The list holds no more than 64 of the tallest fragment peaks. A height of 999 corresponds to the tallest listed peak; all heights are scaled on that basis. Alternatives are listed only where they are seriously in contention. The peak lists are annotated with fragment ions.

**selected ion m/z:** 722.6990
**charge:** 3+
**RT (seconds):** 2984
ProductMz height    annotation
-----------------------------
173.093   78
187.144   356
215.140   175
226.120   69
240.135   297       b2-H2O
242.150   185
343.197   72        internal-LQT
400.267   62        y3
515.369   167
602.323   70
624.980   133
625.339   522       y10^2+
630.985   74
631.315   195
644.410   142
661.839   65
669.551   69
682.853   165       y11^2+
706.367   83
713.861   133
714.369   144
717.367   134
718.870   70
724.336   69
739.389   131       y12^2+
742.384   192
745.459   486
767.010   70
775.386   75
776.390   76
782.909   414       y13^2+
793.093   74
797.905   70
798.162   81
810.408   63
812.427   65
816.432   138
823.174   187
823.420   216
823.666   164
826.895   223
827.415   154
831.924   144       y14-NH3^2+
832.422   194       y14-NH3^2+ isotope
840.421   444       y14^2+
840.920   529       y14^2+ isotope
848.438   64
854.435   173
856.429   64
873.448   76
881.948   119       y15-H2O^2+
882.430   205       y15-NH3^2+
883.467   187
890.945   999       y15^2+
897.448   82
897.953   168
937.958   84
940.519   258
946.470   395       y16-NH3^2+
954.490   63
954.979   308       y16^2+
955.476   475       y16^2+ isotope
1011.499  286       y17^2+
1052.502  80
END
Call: (+43.01)-TLQTDSIDSFETQRTPRK
Confidence: confident, 99%
PTMs: carbamylation on the N-terminus; Molecular formula: C90H148N28O34; Calculated mass: 2165.0713 Da; Cleavages seen: 9 of 17; Protein: Retinoblastoma-associated protein (RB1, P06400); Position in protein: 342-359; Species: Homo sapiens; Measured neutral mass: 2165.075 Da; Residues the ladder does not order: S9-T15, P16-K18

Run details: The sample under study is from Homo sapiens. Cleavage enzyme: trypsin. Fragmented using HCD.